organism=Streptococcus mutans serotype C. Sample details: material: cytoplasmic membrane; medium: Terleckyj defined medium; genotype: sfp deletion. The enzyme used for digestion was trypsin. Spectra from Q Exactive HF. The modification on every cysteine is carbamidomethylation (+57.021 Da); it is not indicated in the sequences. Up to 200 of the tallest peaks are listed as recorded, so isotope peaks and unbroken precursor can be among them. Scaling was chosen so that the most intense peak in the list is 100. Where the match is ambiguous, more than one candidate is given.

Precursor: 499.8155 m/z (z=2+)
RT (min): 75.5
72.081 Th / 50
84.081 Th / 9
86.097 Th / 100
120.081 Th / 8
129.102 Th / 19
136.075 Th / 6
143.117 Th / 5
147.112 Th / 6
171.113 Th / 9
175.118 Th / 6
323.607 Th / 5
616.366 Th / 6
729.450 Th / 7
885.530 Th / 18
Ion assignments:
86.097 Imm-L/I
72.081 Imm-V
129.102 y1-H2O
171.113 b2
84.081 Imm-K-NH3
729.450 y6
147.112 y1
616.366 y5
143.117 a2
Hits:
1) IGVIENLLK - very high
PTMs: none; Chemical formula: C46H83N11O13; Cleavages seen: 4 of 8; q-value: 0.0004; Source protein: Phosphoglycerate kinase (pgk, Q8DVV2); Position in protein: 209-217; Neutral mass: 997.616 Da